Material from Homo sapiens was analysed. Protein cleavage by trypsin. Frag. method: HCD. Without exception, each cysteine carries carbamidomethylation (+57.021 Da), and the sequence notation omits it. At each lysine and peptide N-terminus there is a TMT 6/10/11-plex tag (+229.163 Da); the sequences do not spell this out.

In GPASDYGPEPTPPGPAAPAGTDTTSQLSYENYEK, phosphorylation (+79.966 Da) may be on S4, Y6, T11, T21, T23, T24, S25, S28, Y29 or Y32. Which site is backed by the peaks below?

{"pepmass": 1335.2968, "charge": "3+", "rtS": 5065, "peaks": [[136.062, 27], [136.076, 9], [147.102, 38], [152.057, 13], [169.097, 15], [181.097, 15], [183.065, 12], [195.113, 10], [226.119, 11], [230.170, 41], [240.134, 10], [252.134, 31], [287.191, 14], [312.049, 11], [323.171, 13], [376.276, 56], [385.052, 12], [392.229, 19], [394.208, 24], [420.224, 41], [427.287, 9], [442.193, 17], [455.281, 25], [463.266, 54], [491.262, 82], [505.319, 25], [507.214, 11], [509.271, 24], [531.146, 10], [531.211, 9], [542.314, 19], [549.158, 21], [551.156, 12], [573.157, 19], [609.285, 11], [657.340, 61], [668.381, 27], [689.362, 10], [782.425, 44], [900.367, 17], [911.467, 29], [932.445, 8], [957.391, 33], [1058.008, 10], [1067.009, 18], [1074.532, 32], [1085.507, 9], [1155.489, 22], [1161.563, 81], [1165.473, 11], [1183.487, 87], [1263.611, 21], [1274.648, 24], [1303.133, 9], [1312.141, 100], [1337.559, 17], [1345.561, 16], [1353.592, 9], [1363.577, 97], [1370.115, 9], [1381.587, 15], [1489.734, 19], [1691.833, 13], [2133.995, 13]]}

ion(s): b4 at 542.314 and b5 at 657.340 | fits: Y6 | does not fit: S4. b6 at 900.367, b7 at 957.391 and b9 at 1183.487 can be explained by Y6 but not by T11. A fit to b7 at 957.391, b9 at 1183.487 and y23^2 at 1312.141 is obtained with Y6 and not with T21. Site = Y6; peptide = GPASDY(ph)GPEPTPPGPAAPAGTDTTSQLSYENYEK.

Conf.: firm, 99%
Peak identities: 376.276 is y1, 505.319 is y2, 668.381 is y3, 782.425 is y4, 911.467 is y5, 1074.532 is y6, 1161.563 is y7, 1274.648 is y8, 1489.734 is y10, 1691.833 is y12, 1067.009 is y17^2, 1263.611 is y22^2, 1312.141 is y23^2, 287.191 is b1, 455.281 is b3, 542.314 is b4, 657.340 is b5, 900.367 is b6, 957.391 is b7, 1183.487 is b9, 1381.587 is b11, 1058.008 is y17-18^2, 1303.133 is y23-18^2, 1165.473 is b9-18, 1363.577 is b11-18, 427.287 is a3, 1155.489 is a9, 1353.592 is a11, 169.097 is internal PA, 195.113 is internal PP, 226.119 is internal GPA, 240.134 is internal PAA, 252.134 is internal PPG, 323.171 is internal PGPA, 394.208 is internal PGPAA, 420.224 is internal PPGPA, 442.193 is internal PAGTD, 491.262 is internal PPGPAA, 136.076 is immonium Y, 230.170 is cleaved tag